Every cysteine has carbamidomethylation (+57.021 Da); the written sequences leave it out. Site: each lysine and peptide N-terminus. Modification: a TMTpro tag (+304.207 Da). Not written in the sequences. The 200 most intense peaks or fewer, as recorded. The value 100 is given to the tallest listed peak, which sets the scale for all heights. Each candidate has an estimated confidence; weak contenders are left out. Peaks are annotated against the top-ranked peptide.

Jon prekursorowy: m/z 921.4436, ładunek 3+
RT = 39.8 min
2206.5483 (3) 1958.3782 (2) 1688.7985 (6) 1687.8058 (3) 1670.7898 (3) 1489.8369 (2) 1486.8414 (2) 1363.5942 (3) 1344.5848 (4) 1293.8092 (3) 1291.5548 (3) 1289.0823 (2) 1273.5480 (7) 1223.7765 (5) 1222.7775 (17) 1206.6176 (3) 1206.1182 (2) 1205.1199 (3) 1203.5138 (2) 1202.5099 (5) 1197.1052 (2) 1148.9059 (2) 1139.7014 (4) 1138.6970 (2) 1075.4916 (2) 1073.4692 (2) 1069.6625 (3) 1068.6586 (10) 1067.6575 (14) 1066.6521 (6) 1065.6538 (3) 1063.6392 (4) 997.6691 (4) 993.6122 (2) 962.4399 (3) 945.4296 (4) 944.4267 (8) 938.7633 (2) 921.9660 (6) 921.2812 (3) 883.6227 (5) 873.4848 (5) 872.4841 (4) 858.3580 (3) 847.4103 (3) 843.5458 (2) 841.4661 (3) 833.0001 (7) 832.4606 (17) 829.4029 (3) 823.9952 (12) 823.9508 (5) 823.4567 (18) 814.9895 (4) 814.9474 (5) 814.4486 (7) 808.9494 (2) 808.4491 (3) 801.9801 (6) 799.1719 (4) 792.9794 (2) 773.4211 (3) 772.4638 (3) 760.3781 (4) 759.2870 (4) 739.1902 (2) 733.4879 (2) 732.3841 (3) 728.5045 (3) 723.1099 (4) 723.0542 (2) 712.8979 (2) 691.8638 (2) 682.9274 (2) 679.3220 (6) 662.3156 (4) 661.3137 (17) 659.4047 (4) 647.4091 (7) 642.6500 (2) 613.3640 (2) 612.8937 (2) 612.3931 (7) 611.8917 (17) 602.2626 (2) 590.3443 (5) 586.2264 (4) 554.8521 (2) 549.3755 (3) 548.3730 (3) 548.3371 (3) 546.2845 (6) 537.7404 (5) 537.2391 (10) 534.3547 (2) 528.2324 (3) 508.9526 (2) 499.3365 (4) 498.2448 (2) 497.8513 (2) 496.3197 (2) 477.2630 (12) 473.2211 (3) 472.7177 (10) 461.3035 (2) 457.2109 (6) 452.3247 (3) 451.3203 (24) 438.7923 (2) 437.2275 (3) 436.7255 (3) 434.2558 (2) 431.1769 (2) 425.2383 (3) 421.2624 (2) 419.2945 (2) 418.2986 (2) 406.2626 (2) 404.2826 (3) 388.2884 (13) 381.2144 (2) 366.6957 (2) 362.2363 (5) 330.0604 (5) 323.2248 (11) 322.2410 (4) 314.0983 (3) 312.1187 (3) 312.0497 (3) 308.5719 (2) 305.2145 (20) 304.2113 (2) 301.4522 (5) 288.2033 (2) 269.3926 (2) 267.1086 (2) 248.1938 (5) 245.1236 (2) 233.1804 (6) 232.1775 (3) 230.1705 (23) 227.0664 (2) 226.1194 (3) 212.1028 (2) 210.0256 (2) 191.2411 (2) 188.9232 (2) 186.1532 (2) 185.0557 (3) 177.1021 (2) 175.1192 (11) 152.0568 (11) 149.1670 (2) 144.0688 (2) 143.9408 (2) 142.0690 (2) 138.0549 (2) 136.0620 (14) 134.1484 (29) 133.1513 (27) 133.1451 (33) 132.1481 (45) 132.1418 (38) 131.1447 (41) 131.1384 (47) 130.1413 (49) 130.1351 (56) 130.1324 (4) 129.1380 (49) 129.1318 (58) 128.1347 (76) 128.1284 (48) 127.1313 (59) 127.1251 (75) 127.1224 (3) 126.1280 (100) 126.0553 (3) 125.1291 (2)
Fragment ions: 451.3203 = y1 +K, 883.6227 = y2 +K, 997.6691 = y3 +N, 499.3365 = y3++, 1222.7775 = y5 +PQ, 611.8917 = y5++, 1293.8092 = y6 +A, 647.4091 = y6++, 682.9274 = y7++ +A, 362.2363 = b1 +G, 477.2630 = b2 +D, 759.2870 = b4 +S[Phospho]D, 858.3580 = b5 +V, 554.8521 = y4-NH3++, 546.2845 = b3-H3PO4, 661.3137 = b4-H3PO4, 760.3781 = b5-H3PO4, 772.4638 = PQNK internal, 305.2145 = intact tag, 126.1280 = reporter ion, 127.1224 = reporter ion, 127.1251 = reporter ion, 127.1313 = reporter ion, 128.1284 = reporter ion, 128.1347 = reporter ion, 129.1318 = reporter ion, 129.1380 = reporter ion, 130.1324 = reporter ion, 130.1351 = reporter ion, 130.1413 = reporter ion, 131.1384 = reporter ion, 131.1447 = reporter ion, 132.1418 = reporter ion, 132.1481 = reporter ion, 133.1451 = reporter ion, 133.1513 = reporter ion, 134.1484 = reporter ion, 452.3247 = y1 iso1, 612.3931 = y5++ iso1, 612.8937 = y5++ iso2, 662.3156 = b4-H3PO4 iso1, 1223.7765 = y5 iso1
Likeliest peptide: GDS[Phospho]DVS[Phospho]DEEAAPQNKK
Reliability: 99%
Share of listed intensity explained: 65%
From protein: Zinc finger CCCH domain-containing protein 13 (Zc3h13, E9Q784)
Residues: 1088-1103
Precursor neutral mass: 2761.309 Da

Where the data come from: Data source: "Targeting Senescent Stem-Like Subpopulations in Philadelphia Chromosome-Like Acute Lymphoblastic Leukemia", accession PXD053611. This sample is of Mus musculus origin. The sample: run type: fraction series; material: leukemia cells from xenograft; health: CRLF2-rearranged Ph-like B-cell acute lymphoblastic leukemia; treatment: ruxolitinib in vivo; extract: TiO2 phosphopeptide enrichment; mixed channels: ruxolitinib 0, 3, 7, 28, 56 days in two xenograft models; fraction: 13. Enzyme: trypsin. Fragmentation by HCD; spectra measured on Q Exactive HF.